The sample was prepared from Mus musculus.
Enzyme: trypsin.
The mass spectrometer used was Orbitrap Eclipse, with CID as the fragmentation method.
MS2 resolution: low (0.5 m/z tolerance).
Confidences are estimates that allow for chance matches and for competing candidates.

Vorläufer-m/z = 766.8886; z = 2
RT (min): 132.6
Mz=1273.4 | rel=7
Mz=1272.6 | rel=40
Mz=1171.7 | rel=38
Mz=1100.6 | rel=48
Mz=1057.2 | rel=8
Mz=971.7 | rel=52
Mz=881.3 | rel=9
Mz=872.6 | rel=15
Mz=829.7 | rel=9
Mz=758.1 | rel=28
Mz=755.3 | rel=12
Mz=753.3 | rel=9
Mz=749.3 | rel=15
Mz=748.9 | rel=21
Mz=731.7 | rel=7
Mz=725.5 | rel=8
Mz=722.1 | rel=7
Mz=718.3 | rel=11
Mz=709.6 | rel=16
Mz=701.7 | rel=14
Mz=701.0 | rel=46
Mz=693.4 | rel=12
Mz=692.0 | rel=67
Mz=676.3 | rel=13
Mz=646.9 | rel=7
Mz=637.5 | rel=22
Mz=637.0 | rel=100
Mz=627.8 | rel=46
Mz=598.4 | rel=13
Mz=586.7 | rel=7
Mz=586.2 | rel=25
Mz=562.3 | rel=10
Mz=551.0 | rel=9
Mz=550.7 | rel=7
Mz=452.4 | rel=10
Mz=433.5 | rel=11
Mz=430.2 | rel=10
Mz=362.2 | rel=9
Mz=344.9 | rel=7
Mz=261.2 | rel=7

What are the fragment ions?
261.2  y2
362.2  y3
433.5  y4
452.4  b1
562.3  y5
725.5  b3
758.1  parent-18^2
872.6  b4
971.7  b5
1100.6  b6
1171.7  b7
1272.6  b8

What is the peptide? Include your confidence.
#1 (+304.21)-FWSFVEATQN - 0.99

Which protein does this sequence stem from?
UDP-glucose:glycoprotein glucosyltransferase 1 (Uggt1, Q6P5E4), residues 76 to 85.